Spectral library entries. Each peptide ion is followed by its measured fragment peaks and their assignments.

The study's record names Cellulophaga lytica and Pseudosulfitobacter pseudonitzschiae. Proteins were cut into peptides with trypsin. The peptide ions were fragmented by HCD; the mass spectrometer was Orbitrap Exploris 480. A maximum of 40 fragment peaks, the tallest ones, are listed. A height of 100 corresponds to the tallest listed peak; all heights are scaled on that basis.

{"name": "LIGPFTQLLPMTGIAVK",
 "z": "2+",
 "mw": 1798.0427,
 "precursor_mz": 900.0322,
 "mz_values": [120.081, 127.087, 129.102, 136.076, 147.113, 155.082, 187.145, 199.181, 217.135, 302.151, 317.220, 385.185, 403.201, 474.232, 487.321, 498.268, 531.259, 571.290, 588.371, 626.339, 644.341, 670.363, 739.414, 740.406, 757.428, 758.946, 777.935, 786.946, 816.465, 870.516, 929.550, 942.520, 983.595, 1042.632, 1153.656, 1170.696, 1171.679, 1271.744, 1418.814, 1572.876],
 "intensity_values": [8, 6, 11, 5, 7, 8, 8, 10, 5, 6, 7, 5, 7, 6, 6, 6, 7, 5, 6, 5, 13, 7, 6, 7, 14, 5, 6, 10, 100, 9, 47, 6, 7, 35, 9, 20, 5, 22, 7, 7],
 "ann": ["Imm-F", "internal GP-28", "y1-18", "", "y1", "internal GP", "", "a2", "", "internal GPF", "y3", "", "internal GPFT", "internal PFTQ", "y5", "", "", "internal PMTGIA", "y6", "", "", "", "b7-18", "b7-17", "b7", "", "y15-18(2+)", "y15(2+)", "y8", "b8", "y9", "", "b9", "y10", "y11-17", "y11", "", "y12", "y13", "y15"]}
ID confidence: very high

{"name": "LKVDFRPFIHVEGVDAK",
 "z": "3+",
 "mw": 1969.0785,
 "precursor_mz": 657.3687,
 "mz_values": [110.071, 120.081, 129.102, 136.076, 147.113, 175.119, 183.149, 211.144, 218.150, 242.186, 294.181, 312.192, 324.229, 383.229, 425.277, 484.325, 489.265, 496.318, 592.328, 601.332, 613.363, 618.314, 619.672, 620.009, 627.362, 717.378, 756.386, 757.909, 768.464, 815.427, 819.438, 831.430, 864.959, 876.977, 890.474, 928.998, 936.439, 991.522, 1104.605, 1201.661],
 "intensity_values": [7, 8, 80, 8, 11, 7, 33, 46, 28, 8, 7, 12, 11, 9, 10, 63, 7, 8, 12, 46, 8, 7, 9, 12, 10, 9, 7, 23, 7, 12, 59, 7, 43, 16, 46, 6, 7, 100, 40, 6],
 "ann": ["Imm-H", "Imm-F", "y1-18", "", "y1", "", "", "", "y2", "b2", "", "", "b3-17", "", "", "", "y5", "", "", "", "", "y6", "y16(3+)", "y16(3+) M+1", "b10(2+)", "y7", "", "y13(2+)", "", "y14(2+)", "", "", "y15(2+)", "b15(2+)", "", "y16(2+)", "", "", "", ""]}
ID confidence: very high